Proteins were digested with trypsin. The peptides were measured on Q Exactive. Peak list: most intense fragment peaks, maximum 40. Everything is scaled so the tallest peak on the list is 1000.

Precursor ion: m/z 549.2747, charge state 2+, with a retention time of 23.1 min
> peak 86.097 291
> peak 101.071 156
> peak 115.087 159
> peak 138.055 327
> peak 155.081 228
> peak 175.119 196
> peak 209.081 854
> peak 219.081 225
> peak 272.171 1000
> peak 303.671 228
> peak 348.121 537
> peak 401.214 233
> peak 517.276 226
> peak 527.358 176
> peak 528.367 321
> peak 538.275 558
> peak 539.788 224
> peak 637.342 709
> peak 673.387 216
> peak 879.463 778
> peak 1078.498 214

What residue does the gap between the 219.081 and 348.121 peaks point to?
Spacing 129.040 -> glutamate (E), residue mass 129.043.

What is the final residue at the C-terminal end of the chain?
Arginine (R)

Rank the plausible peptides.
AM(ox)EIVHEPR [0.99]

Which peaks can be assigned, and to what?
175.119 [y1+], 272.171 [y2+], 401.214 [y3+], 538.275 [y4+], 637.342 [y5+], 879.463 [y7+], 219.081 [b2+], 348.121 [b3+], 155.081 [b2-CH4SO+], 517.276 [parent-CH4SO++], 86.097 [immonium L/I]